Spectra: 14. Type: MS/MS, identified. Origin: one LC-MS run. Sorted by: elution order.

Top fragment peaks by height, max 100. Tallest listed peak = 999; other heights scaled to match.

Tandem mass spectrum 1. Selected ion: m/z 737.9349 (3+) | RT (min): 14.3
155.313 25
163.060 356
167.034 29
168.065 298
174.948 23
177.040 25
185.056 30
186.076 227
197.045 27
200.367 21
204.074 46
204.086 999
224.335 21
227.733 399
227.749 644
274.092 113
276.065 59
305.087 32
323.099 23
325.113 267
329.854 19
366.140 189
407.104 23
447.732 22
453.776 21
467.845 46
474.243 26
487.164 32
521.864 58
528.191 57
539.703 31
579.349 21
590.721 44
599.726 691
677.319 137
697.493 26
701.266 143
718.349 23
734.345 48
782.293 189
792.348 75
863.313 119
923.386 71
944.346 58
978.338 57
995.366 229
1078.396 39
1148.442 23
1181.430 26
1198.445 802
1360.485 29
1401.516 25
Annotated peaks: y4 (474.243), b2 (276.065), b3 (407.104), oxonium HexNAc-2H2O (168.065), oxonium HexNAc-H2O (186.076), oxonium HexNAc (204.086), oxonium HexHexNAc (366.140), Y2^3+ (467.845), Y3^3+ (521.864), oxonium Hex2HexNAc (528.191), Y1^2+ (599.726), Y2^2+ (701.266), Y3^2+ (782.293), Y4^2+ (863.313), Y5^2+ (944.346), Y0 (995.366), Y1 (1198.445), Y2 (1401.516)
Shortlist:
1. C(+57.02)DMDGQN(+1216.42)R | 90%
Neutral mass: 2210.783 Da

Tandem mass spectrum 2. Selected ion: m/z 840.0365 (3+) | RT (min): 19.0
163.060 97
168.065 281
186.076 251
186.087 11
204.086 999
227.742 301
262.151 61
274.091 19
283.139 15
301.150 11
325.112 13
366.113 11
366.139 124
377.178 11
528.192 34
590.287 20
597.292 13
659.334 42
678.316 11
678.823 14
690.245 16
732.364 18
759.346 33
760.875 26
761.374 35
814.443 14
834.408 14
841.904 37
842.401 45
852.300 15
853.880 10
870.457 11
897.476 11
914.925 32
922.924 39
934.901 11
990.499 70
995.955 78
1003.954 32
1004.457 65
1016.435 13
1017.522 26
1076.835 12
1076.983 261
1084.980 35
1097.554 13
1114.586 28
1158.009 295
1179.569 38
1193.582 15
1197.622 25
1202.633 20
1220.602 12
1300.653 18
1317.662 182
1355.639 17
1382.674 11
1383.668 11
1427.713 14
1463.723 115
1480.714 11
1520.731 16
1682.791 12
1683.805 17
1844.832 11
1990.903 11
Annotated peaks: y2 (262.151), y3 (377.178), y7 (814.443), b3 (301.150), b3-18 (283.139), oxonium HexNAc-2H2O (168.065), oxonium HexNAc-H2O (186.076), oxonium HexNAc (204.086), oxonium HexHexNAc (366.139), oxonium Hex2HexNAc (528.192), Y1^2+ (659.334), Y1+Fuc^2+ (732.364), Y2^2+ (760.875), Y3^2+ (841.904), Y4^2+ (922.924), Y5^2+ (1003.954), Y0 (1114.586), Y1 (1317.662), Y1+Fuc (1463.723), Y2 (1520.731), Y3 (1682.791), Y4 (1844.832), Y2^2+ isotope (761.374), Y3^2+ isotope (842.401), Y5^2+ isotope (1004.457), Y3 isotope (1683.805)
Shortlist:
1. DGKPLLN(+1403.51)DSR | 90%
Neutral mass: 2517.088 Da

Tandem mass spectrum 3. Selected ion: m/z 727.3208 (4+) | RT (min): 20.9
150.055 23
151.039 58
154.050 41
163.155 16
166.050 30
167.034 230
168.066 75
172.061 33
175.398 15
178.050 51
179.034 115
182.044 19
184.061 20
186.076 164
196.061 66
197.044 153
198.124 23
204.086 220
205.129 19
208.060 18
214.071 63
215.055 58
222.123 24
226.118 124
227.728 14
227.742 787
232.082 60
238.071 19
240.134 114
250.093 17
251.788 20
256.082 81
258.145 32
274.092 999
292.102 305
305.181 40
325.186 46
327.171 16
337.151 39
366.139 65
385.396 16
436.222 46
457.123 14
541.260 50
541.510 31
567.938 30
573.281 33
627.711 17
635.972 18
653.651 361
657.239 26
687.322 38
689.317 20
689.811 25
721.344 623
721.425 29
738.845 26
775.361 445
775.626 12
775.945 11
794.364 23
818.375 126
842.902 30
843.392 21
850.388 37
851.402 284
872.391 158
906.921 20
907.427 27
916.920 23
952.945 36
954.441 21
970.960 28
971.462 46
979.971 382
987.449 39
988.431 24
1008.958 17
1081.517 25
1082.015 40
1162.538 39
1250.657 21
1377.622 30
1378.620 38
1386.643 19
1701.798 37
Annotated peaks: y3 (305.181), y4 (436.222), y5 (573.281), y6 (687.322), y7 (850.388), y8 (987.449), y12 (1377.622), y12^2+ (689.317), y13^2+ (738.845), y15 (1701.798), y15^2+ (851.402), y15^3+ (567.938), b2 (258.145), b16^2+ (906.921), y14-17^2+ (794.364), b2-18 (240.134), oxonium HexNAc-2H2O (168.066), oxonium HexNAc-H2O (186.076), oxonium HexNAc (204.086), oxonium NeuAc-H2O (274.092), oxonium NeuAc (292.102), oxonium HexHexNAc (366.139), Y1^4+ (541.260), Y0^3+ (653.651), oxonium HexHexNAcNeuAc (657.239), Y1^3+ (721.344), Y0^2+ (979.971), Y1^2+ (1081.517), int PQ-28 (198.124), int PQ (226.118), int PQV (325.186), Y1^4+ isotope (541.510), b16^2+ isotope (907.427), Y1^2+ isotope (1082.015), y12 isotope (1378.620)
Shortlist:
1. KEPQVSTTTHYNHMGTK with O-linked sugar of composition HexNAc1Hex1NeuAc2 (+947.323 Da) (unlocalised) | 90%
Neutral mass: 2905.254 Da

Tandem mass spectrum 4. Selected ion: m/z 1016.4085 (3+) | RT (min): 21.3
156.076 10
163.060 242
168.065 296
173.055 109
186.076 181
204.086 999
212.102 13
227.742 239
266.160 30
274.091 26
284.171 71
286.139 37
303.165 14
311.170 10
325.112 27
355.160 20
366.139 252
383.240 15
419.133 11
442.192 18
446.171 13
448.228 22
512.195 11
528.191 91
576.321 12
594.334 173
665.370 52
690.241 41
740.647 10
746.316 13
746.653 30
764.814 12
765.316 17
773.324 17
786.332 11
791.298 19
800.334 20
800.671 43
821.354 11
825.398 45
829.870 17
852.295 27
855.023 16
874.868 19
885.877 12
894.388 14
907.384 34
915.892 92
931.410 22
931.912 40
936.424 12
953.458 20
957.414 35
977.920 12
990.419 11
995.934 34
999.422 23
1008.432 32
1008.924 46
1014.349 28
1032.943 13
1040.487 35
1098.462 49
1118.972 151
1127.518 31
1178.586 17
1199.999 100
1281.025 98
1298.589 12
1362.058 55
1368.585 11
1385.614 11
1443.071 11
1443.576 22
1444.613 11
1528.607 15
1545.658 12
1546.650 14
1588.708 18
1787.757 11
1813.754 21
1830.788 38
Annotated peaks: y2 (284.171), y3 (383.240), y5 (594.334), y6 (665.370), y7 (825.398), y8 (953.458), y9 (1040.487), y10 (1127.518), y12 (1298.589), y13 (1385.614), y14 (1545.658), y14^2+ (773.324), y15^2+ (829.870), y2-18 (266.160), y8-17 (936.424), y13-17 (1368.585), y14-17 (1528.607), y14-17^2+ (764.814), oxonium HexNAc-2H2O (168.065), oxonium HexNAc-H2O (186.076), oxonium HexNAc (204.086), oxonium HexHexNAc (366.139), oxonium Hex2HexNAc (528.191), Y0^2+ (894.388), Y1^2+ (995.934), Y0 (1787.757), int PN (212.102), int PNV (311.170), int C(+57.02)SGN (419.133), int PNVH (448.228), y14-17^2+ isotope (765.316), y14 isotope (1546.650)
Shortlist:
1. EIC(+57.02)SGNSSQC(+57.02)APNVHK plus an N-glycan near 1257 Da; its composition is open, taking the precursor as the M+2 isotope peak | 90%
Neutral mass: 3046.204 Da

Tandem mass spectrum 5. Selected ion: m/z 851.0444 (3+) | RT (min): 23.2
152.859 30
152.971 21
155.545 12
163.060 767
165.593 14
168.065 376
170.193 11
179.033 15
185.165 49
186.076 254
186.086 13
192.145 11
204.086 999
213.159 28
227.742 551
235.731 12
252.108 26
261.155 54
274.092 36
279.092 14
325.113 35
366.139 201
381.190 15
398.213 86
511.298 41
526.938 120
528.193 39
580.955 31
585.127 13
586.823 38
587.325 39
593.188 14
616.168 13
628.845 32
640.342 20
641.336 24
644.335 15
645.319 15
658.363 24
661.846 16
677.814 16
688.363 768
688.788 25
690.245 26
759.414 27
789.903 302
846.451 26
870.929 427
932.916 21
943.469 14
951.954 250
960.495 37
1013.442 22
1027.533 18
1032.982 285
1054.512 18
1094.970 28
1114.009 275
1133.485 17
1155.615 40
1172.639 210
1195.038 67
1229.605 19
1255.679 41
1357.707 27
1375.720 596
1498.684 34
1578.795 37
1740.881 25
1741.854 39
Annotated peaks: y2 (261.155), y3 (398.213), y4 (511.298), y5 (658.363), y6 (759.414), y7 (846.451), y8 (960.495), b2 (213.159), y3-17 (381.190), y5-17 (641.336), y8-17 (943.469), b6-18 (644.335), b6-17 (645.319), a2 (185.165), oxonium HexNAc-2H2O (168.065), oxonium HexNAc-H2O (186.076), oxonium HexNAc (204.086), oxonium HexHexNAc (366.139), Y2^3+ (526.938), oxonium Hex2HexNAc (528.193), Y3^3+ (580.955), Y0^2+ (586.823), Y1^2+ (688.363), Y2^2+ (789.903), Y3^2+ (870.929), Y4^2+ (951.954), Y5^2+ (1032.982), Y0 (1172.639), Y1 (1375.720), Y2 (1578.795), int HN (252.108), Y0^2+ isotope (587.325)
Shortlist:
1. LVN(+1378.48)STFLHNK | 90%
Neutral mass: 2550.111 Da

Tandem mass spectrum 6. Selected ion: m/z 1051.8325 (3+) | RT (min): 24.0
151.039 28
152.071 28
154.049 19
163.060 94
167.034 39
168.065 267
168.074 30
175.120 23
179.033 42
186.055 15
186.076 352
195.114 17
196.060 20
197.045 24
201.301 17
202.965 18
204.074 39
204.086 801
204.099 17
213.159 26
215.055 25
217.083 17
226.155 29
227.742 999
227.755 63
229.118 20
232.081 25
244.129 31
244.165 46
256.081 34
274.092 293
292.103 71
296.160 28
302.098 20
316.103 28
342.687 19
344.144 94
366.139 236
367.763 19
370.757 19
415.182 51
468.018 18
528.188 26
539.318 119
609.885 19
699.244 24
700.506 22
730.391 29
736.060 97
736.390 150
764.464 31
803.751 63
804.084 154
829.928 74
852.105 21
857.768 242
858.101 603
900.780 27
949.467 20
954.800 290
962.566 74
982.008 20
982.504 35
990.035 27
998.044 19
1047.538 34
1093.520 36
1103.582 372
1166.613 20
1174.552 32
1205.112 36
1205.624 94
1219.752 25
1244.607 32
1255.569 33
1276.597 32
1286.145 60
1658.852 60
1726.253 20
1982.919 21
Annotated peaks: y2 (244.165), y5 (539.318), y7 (764.464), y9 (962.566), y11^2+ (609.885), b2 (229.118), b3 (344.144), b4 (415.182), b11 (1244.607), b18^2+ (982.008), y2-18 (226.155), oxonium HexNAc-2H2O (168.065), oxonium HexNAc-H2O (186.076), oxonium HexNAc (204.086), oxonium NeuAc-H2O (274.092), oxonium NeuAc (292.103), oxonium HexHexNAc (366.139), Y0^3+ (736.060), Y1^3+ (803.751), Y0^2+ (1103.582), Y1^2+ (1205.112), int PP (195.114), int DT (217.083), int DK (244.129), int PTP (296.160), int DDA (302.098), Y0^3+ isotope (736.390), Y1^3+ isotope (804.084), b18^2+ isotope (982.504), Y1^2+ isotope (1205.624)
Shortlist:
1. LDDALEDTDKKPTPKPPTPK, carrying O-linked sugar of composition HexNAc1Hex1NeuAc2 (+947.323 Da) at an undetermined site | 90%
Neutral mass: 3152.476 Da

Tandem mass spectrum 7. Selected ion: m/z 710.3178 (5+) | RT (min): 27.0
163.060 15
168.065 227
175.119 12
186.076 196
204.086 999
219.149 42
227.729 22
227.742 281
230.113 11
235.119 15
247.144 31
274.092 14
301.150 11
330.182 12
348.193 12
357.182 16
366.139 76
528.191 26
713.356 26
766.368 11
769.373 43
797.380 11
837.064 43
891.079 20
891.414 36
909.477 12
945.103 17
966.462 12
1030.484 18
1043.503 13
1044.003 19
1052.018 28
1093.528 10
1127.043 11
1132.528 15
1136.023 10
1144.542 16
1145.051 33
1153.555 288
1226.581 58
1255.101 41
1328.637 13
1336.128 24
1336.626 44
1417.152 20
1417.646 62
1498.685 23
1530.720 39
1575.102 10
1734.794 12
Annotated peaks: y1 (175.119), y9 (1093.528), b2 (247.144), b3 (348.193), b3-18 (330.182), a2 (219.149), oxonium HexNAc-2H2O (168.065), oxonium HexNAc-H2O (186.076), oxonium HexNAc (204.086), oxonium HexHexNAc (366.139), oxonium Hex2HexNAc (528.191), Y1^3+ (769.373), Y2^3+ (837.064), Y3^3+ (891.079), Y4^3+ (945.103), Y0^2+ (1052.018), Y1^2+ (1153.555), Y1+Fuc^2+ (1226.581), Y2^2+ (1255.101), Y3^2+ (1336.128), Y4^2+ (1417.152), int QT (230.113), int PH (235.119), int TAQ (301.150), Y3^3+ isotope (891.414), Y3^2+ isotope (1336.626), Y4^2+ isotope (1417.646)
Shortlist:
1. VFTAQTQPHEEQLN(+1444.53)GTFR | 90%
Neutral mass: 3546.553 Da

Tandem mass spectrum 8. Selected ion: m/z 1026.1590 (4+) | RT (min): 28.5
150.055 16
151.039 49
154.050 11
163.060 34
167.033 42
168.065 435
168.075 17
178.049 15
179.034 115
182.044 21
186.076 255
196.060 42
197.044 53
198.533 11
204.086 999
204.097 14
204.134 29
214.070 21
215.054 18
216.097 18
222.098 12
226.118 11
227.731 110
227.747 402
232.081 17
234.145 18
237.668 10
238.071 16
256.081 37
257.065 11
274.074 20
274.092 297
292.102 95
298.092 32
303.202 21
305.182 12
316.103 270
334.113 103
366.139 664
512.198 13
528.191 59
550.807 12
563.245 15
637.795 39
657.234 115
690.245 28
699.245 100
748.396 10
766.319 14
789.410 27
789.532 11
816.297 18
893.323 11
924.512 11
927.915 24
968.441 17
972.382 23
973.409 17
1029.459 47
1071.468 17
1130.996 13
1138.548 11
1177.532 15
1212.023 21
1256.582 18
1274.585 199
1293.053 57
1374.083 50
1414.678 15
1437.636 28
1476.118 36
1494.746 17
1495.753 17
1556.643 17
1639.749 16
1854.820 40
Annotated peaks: y2 (204.134), y3 (303.202), y8 (789.410), y11 (1177.532), y12 (1274.585), y12^2+ (637.795), y13 (1437.636), y15 (1639.749), b2 (216.097), y12-18 (1256.582), b5-18 (563.245), oxonium HexNAc-2H2O (168.065), oxonium HexNAc-H2O (186.076), oxonium HexNAc (204.086), oxonium NeuAc-H2O (274.092), oxonium NeuAc (292.102), oxonium HexHexNAc (366.139), oxonium Hex2HexNAc (528.191), oxonium HexHexNAcNeuAc (657.234), Y0^2+ (927.915), Y1^2+ (1029.459), Y2^2+ (1130.996), Y3^2+ (1212.023), Y4^2+ (1293.053), Y5^2+ (1374.083), Y0 (1854.820)
Shortlist:
1. NTTTYPPMC(+57.02)SQDGVVGK with an N-glycan of about 2246 Da, composition not settled, taking the precursor as the M+1 isotope peak | 90%
Neutral mass: 4100.607 Da

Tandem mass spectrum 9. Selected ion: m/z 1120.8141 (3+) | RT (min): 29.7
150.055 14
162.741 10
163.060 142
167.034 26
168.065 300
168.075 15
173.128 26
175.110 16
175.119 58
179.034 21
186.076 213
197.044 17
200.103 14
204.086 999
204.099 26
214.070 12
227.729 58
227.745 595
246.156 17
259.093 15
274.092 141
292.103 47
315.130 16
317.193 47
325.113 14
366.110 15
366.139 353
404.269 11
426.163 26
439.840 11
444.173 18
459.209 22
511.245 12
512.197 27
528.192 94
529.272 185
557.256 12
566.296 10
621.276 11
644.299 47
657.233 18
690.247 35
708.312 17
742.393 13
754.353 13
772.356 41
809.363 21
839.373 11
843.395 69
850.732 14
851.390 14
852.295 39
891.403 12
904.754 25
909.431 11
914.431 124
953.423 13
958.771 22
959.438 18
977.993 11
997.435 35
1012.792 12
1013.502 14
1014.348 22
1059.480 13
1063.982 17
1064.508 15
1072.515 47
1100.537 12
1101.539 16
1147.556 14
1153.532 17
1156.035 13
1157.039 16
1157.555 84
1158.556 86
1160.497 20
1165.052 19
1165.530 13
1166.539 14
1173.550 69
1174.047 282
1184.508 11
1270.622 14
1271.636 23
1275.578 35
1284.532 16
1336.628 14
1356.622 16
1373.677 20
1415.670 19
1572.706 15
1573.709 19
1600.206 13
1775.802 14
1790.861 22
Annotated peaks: y1 (175.119), y2 (246.156), y5 (621.276), y6 (708.312), y7 (809.363), y9 (997.435), y10 (1160.497), y14 (1572.706), y15^2+ (843.395), b4 (459.209), b7 (742.393), b10 (1147.556), a2 (173.128), oxonium HexNAc-2H2O (168.065), oxonium HexNAc-H2O (186.076), oxonium HexNAc (204.086), oxonium HexHexNAc (366.139), oxonium Hex2HexNAc (528.192), Y2^3+ (850.732), Y1^2+ (1174.047), Y2^2+ (1275.578), int QA (200.103), int EE (259.093), y14 isotope (1573.709)
Shortlist:
1. SLEEIGIQNYSTTSSC(+57.02)QAR carrying about 1216 Da of N-glycan of unsettled composition | 90%
Neutral mass: 3359.420 Da

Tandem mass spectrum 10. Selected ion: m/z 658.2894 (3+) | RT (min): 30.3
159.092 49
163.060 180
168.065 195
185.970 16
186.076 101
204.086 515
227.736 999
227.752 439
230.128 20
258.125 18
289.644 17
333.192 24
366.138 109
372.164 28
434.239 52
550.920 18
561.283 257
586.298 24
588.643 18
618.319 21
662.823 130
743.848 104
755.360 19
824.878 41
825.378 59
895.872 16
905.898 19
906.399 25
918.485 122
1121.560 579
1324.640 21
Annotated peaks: y2 (333.192), y3 (434.239), b2 (258.125), b3 (372.164), b5 (586.298), a2 (230.128), oxonium HexNAc-2H2O (168.065), oxonium HexNAc-H2O (186.076), oxonium HexNAc (204.086), oxonium HexHexNAc (366.138), Y1^2+ (561.283), Y2^2+ (662.823), Y3^2+ (743.848), Y4^2+ (824.878), Y5^2+ (905.898), Y0 (918.485), Y1 (1121.560), Y2 (1324.640), Imm-W (159.092), Y4^2+ isotope (825.378), Y5^2+ isotope (906.399)
Shortlist:
1. WAN(+1054.37)ITWK | 90%
Neutral mass: 1971.846 Da

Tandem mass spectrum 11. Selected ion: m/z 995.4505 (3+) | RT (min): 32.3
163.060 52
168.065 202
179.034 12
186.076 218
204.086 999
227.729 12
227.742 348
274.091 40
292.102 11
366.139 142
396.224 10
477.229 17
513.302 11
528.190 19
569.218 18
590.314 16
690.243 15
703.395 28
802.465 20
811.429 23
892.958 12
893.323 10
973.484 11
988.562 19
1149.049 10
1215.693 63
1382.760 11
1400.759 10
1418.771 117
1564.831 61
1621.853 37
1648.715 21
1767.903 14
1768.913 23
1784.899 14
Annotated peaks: y5 (477.229), y6 (590.314), y7 (703.395), y8 (802.465), y10 (988.562), b5 (513.302), b4-18 (396.224), oxonium HexNAc-2H2O (168.065), oxonium HexNAc-H2O (186.076), oxonium HexNAc (204.086), oxonium HexHexNAc (366.139), oxonium Hex2HexNAc (528.190), Y2^2+ (811.429), Y4^2+ (973.484), Y0 (1215.693), Y1 (1418.771), Y1+Fuc (1564.831), Y2 (1621.853), Y2+Fuc (1767.903), Y2+Fuc isotope (1768.913)
Shortlist:
1. NLSVVILGASDK plus an N-glycan near 1769 Da; its composition is open | 90%
Neutral mass: 2983.330 Da

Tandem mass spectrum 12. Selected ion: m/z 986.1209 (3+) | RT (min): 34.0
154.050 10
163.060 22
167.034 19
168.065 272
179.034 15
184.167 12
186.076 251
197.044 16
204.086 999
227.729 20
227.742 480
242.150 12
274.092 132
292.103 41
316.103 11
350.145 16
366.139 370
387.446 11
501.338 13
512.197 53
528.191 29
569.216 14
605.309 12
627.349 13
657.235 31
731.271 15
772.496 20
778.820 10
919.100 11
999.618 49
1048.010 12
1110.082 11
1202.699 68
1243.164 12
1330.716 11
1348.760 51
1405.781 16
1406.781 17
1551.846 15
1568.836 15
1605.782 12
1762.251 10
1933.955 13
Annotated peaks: y4 (501.338), y7 (772.496), b6 (627.349), oxonium HexNAc-2H2O (168.065), oxonium HexNAc-H2O (186.076), oxonium HexNAc (204.086), oxonium HexHexNAc (366.139), oxonium HexHexNAcFuc (512.197), oxonium Hex2HexNAc (528.191), Y0 (999.618), Y1 (1202.699), Y1+Fuc (1348.760), Y2 (1405.781), Y2+Fuc (1551.846), int LQ (242.150), Y2 isotope (1406.781)
Shortlist:
1. NLSALQLLK, glycosylated (about 1956 Da of glycan, composition uncertain), taking the precursor as the M+1 isotope peak | 90%
Neutral mass: 2955.341 Da

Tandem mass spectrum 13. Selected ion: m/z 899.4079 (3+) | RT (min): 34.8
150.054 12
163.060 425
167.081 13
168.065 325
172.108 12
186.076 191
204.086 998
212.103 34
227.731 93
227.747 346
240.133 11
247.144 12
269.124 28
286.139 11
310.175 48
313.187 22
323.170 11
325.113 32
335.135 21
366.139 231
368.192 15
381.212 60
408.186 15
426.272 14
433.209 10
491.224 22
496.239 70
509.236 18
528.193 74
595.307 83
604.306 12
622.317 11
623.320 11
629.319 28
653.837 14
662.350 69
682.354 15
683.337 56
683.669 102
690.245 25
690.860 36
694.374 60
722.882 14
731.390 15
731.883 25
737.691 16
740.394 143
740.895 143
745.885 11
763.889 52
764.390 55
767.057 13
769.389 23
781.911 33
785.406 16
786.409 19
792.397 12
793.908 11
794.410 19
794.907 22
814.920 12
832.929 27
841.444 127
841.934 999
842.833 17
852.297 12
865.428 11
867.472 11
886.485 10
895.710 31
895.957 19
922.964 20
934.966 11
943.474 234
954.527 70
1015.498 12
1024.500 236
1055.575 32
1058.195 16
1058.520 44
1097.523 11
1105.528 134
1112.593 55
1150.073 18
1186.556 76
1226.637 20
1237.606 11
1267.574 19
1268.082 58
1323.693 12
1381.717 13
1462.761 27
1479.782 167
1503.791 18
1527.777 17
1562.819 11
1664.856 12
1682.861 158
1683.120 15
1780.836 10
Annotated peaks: y2 (310.175), y3 (381.212), y4 (496.239), y5 (595.307), y6 (694.374), y7 (841.444), y8 (954.527), y9 (1055.575), y10 (1112.593), y11 (1226.637), y12 (1323.693), y12^2+ (662.350), y13^2+ (690.860), b4 (368.192), b8 (786.409), y12-17^2+ (653.837), b5-17 (408.186), b6-17 (509.236), b7-17 (622.317), b8-17 (769.389), b9-18 (867.472), oxonium HexNAc-2H2O (168.065), oxonium HexNAc-H2O (186.076), oxonium HexNAc (204.086), oxonium HexHexNAc (366.139), oxonium Hex2HexNAc (528.193), Y2^3+ (629.319), Y3^3+ (683.337), Y0^2+ (740.394), Y1^2+ (841.934), Y2^2+ (943.474), Y3^2+ (1024.500), Y4^2+ (1105.528), Y5^2+ (1186.556), Y0 (1479.782), Y1 (1682.861), int PN (212.103), int FV (247.144), int GPN (269.124), int VDA (286.139), Y3^3+ isotope (683.669), Y0^2+ isotope (740.895)
Shortlist:
1. VGPN(+1216.42)GTLFVVDAYK | 90%
Neutral mass: 2695.202 Da

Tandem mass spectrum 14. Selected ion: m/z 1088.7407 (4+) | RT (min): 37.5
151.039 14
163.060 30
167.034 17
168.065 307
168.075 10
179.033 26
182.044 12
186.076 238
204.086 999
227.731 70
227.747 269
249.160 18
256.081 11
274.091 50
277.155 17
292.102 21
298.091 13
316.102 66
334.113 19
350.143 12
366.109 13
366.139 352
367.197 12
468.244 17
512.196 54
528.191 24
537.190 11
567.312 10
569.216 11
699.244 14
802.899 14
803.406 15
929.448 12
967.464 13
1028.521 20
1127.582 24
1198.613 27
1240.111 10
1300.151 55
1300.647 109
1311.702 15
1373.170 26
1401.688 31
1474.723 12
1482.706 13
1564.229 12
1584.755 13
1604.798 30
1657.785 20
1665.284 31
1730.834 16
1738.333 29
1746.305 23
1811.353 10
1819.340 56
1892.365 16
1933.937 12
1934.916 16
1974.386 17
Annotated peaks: y3 (367.197), y4 (468.244), y5 (567.312), b2 (277.155), b7 (929.448), b8 (1028.521), b9 (1127.582), b10 (1198.613), b11 (1311.702), a2 (249.160), oxonium HexNAc-2H2O (168.065), oxonium HexNAc-H2O (186.076), oxonium HexNAc (204.086), oxonium HexHexNAc (366.139), oxonium HexHexNAcFuc (512.196), oxonium Hex2HexNAc (528.191), Y1^2+ (1300.151), Y1+Fuc^2+ (1373.170), Y2^2+ (1401.688), Y2+Fuc^2+ (1474.723), Y3^2+ (1482.706), Y1^2+ isotope (1300.647)
Shortlist:
1. YIITWDHVVALSNESTVTGYK plus an N-glycan near 1956 Da; its composition is open | 90%
Neutral mass: 4350.934 Da

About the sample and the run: Proteins were proteolysed with trypsin. Which fragmentation method? HCD.